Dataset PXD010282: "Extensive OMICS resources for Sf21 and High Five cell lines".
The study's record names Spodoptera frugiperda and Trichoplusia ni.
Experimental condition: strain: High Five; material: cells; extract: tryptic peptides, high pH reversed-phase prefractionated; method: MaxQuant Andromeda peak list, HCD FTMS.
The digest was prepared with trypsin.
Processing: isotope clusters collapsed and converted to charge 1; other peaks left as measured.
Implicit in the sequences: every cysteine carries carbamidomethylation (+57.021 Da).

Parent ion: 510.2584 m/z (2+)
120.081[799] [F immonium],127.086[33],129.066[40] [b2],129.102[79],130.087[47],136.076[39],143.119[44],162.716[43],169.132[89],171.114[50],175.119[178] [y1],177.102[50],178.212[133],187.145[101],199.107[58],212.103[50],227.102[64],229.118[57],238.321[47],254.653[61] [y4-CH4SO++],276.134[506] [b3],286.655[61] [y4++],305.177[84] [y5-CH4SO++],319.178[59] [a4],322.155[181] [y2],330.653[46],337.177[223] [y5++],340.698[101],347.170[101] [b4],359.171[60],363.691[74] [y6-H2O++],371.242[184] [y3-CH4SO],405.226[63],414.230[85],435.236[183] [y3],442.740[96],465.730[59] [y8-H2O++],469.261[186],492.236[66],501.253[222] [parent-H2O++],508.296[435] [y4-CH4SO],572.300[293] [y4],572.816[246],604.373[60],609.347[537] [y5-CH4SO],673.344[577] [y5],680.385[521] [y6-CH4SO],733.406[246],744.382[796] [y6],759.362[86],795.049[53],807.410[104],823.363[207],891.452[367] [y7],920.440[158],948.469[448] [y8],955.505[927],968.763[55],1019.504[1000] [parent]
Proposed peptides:
1. AGFATHLM[Oxidation]R (prob. 0.99)
Error: +0.4 ppm
Intensity explained: 68%
Bonds covered: 8 of 8
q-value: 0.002
Neutral mass: 1018.502 Da
Termini: one end was not made by the enzyme
Order not fixed by the main ion series: none